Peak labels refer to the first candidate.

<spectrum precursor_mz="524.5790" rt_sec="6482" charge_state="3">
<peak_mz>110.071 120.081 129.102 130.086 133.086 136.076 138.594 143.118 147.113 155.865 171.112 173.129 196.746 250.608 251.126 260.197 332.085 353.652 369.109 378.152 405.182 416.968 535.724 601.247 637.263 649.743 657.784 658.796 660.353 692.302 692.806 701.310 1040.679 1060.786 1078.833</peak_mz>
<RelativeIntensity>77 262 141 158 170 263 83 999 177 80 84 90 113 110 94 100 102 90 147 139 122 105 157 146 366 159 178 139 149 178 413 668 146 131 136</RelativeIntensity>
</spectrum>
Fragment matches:
  147.113 y1
  260.197 y2
  601.247 y9 2+
  701.310 y11 2+
  171.112 b2
  129.102 y1-H2O
  130.086 y1-NH3
  692.302 y11-H2O 2+
  143.118 a2
Leading candidate: GISLNMEQWSQLK and a calcium ion in place of two protons (+37.947 Da), position not fixed by the fragments
Confidence in the match: 0.40
Precursor neutral mass: 1570.715 Da

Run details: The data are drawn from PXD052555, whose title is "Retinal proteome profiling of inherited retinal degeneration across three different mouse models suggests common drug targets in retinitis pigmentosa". Species sampled: Mus musculus. Sample details: material: retina; genotype: Pde6b rd10 homozygous; health: retinitis pigmentosa model; time: postnatal day 38; setting: dark rearing to postnatal day 28, then cyclic light rearing for 9 days; sex: male. Digestion enzyme: trypsin. Fragment spectra were generated by HCD and measured on Q Exactive.